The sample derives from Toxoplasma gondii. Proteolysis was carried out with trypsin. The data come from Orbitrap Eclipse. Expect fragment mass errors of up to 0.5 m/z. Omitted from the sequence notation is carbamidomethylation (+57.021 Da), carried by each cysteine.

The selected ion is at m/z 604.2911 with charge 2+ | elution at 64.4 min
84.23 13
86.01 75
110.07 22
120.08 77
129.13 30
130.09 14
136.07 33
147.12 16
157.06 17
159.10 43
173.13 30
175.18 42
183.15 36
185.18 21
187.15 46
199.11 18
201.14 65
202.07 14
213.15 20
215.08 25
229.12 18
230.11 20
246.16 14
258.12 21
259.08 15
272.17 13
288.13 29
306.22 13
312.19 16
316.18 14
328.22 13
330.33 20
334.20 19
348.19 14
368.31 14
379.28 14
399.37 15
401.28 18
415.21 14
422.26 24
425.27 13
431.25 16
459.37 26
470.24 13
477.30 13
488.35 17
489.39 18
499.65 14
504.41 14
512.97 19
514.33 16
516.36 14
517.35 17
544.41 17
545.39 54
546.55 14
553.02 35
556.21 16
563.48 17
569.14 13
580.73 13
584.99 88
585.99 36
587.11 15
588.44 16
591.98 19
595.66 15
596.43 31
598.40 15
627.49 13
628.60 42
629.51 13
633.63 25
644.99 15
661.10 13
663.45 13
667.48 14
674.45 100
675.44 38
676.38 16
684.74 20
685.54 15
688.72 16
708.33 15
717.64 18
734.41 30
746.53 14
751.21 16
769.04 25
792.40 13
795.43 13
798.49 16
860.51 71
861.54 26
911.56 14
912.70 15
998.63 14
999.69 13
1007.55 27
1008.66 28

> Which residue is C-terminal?
Arginine, R.

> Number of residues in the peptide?
It has 9 residues.

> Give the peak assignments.
  175.18 y1
  288.13 y2
  545.39 y4
  674.45 y5
  860.51 y6
  1007.55 y7
  201.14 b2
  348.19 b3
  792.40 b6
  183.15 b2-H2O
  173.13 a2
  86.01 imm(L/I)
  120.08 imm(F)
  159.10 imm(W)
  546.55 y4 M+1
  675.44 y5 M+1
  861.54 y6 M+1

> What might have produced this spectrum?
EAFWEEQLR
Confidence in the match: 99%

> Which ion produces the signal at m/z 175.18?
m/z 175.18 is assigned as y1, that is, the last residue (R), charge 1+.

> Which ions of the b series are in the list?
b2, b3 and b6.